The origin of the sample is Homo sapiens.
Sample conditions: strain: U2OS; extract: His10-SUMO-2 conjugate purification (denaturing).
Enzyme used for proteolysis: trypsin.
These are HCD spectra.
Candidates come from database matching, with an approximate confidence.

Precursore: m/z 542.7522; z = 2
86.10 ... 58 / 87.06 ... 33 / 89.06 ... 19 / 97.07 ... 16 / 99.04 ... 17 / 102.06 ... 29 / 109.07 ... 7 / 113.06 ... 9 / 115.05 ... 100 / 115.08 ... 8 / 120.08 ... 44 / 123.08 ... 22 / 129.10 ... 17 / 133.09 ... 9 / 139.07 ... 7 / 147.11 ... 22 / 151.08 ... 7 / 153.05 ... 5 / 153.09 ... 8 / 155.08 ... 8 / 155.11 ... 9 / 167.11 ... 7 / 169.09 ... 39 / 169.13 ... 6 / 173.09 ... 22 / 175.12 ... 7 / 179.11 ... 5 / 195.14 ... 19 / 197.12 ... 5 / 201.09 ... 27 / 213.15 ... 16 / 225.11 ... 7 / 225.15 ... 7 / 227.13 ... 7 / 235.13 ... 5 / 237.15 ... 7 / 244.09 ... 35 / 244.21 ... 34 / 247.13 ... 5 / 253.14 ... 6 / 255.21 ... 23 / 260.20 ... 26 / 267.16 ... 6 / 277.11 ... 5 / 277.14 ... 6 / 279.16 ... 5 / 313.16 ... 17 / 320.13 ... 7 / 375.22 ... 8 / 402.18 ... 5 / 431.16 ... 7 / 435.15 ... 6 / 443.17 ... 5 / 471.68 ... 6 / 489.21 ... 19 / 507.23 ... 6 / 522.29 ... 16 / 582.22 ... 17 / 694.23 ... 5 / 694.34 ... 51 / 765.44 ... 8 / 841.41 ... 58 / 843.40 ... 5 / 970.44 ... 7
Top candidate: (carb)-AEFGDFDIK
P(correct): 99%
Also possible: -
Formula: C49H69N11O17 | Explained intensity: 50% | Protein: PHD finger protein 6 (PHF6, Q8IWS0) | Precursor neutral mass: 1083.490 Da | Order not shown by the fragments: G4-D5
Assigned peaks: 115.05 b1+ | 841.41 y7+ | 86.10 imm. L/I | 694.34 y6+ | 120.08 imm. F | 244.09 b2+ | 87.06 a1+ | 102.06 imm. E | 260.20 y2+ | 147.11 y1+ | 129.10 y1-H2O+ | 522.29 y4+ | 375.22 y3+ | 970.44 y8+ | 320.13 FGD internal | 435.15 GDFD internal